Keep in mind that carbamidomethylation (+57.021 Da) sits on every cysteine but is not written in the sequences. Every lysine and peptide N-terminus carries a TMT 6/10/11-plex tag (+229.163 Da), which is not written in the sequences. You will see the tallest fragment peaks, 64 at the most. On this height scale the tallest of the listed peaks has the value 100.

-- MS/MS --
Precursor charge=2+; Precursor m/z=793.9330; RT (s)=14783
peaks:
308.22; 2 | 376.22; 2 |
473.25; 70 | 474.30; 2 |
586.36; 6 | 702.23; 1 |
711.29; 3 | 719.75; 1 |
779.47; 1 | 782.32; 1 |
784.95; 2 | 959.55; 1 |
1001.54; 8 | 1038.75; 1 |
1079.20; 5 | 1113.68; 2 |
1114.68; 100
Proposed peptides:
* NNEDVSIIPPLF (confidence 90%)
Modified residues: only the fixed ones
Matched intensity: 90%
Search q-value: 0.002
Precursor neutral mass: 1585.851 Da
Identified fragments: 1114.68 b8 | 473.25 y4 | 1001.54 b7 | 586.36 y5 | 376.22 y3 | 784.95 precursor-H2O 2+ | 474.30 y4 isotope

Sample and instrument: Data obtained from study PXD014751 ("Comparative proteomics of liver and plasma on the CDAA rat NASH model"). Sample origin: Rattus norvegicus. Recorded for this sample: strain: Han Wistar (RjHan:WI); time: 12 weeks on diet; diet: CDAA and CSAA animals mixed in one TMT plex. Protease used: trypsin. Acquired on Orbitrap Fusion Lumos with CID. Fragment masses are of low resolution, good to about 0.5 m/z.